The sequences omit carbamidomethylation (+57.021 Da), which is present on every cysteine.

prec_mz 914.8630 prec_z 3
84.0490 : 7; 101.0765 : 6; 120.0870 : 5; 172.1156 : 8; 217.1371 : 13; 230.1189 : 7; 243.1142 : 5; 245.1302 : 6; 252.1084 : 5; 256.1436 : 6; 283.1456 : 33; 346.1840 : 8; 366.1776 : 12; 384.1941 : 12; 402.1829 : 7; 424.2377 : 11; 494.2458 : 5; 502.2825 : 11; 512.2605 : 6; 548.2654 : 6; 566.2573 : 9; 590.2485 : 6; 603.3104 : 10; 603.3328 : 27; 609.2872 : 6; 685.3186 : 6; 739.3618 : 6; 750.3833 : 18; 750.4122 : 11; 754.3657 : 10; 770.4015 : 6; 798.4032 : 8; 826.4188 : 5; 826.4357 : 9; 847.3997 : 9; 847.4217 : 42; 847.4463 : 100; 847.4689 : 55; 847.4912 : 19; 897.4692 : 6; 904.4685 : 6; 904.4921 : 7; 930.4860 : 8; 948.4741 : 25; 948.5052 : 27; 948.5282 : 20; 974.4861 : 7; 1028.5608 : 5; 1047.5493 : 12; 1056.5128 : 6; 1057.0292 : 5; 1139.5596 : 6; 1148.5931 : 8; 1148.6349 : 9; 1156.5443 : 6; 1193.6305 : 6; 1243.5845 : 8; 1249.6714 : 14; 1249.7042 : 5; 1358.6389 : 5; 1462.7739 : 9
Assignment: IAPRPASGPIRPIVRCPTVRYHTK
Reliability: 60%
Other possibilities: anything else, 40%
Fragment matches: [(424.2377, "b9^2+"), (750.4122, "b8"), (847.4689, "b9"), (904.4921, "y7"), (948.5282, "y15^2+")]

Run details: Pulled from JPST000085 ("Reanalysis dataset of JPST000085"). The sample material stems from Homo sapiens. The proteins were cleaved with trypsin. Instrument for these spectra: TripleTOF 5600.